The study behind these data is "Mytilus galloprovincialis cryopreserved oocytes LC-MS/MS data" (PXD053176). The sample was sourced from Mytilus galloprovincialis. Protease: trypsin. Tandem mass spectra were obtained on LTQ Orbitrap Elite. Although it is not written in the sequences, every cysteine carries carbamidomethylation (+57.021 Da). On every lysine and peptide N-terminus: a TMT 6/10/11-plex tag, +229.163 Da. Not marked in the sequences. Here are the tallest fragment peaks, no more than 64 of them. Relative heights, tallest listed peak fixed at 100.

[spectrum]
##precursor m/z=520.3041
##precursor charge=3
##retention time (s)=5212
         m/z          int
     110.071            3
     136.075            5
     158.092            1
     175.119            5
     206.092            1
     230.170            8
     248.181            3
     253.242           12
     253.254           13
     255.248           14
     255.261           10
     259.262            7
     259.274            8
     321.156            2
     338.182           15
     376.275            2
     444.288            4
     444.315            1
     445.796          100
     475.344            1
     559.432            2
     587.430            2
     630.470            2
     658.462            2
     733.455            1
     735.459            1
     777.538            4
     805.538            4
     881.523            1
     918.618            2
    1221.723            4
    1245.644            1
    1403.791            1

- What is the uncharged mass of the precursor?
  1557.890 Da. Working: subtract the proton mass 1.00728 from the m/z, then multiply by 3.

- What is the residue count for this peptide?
  The peptide has 9 residues.

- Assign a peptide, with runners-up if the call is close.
  1) KAFITSDYR (99%)

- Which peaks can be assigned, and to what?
  Y immonium 136.075, y1-NH3 158.092, y1 175.119, intact tag 230.170, y2-NH3 321.156, y2 338.182, a1 559.432, b1 587.430, a2 630.470, b2 658.462, a3 777.538, b3 805.538, b4 918.618, b7 1221.723

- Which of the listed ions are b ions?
  b1, b2, b3, b4 and b7.

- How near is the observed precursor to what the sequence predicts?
  Using the theoretical m/z of 520.3046, one obtains an error of -1.0 ppm.

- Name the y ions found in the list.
  y1 and y2.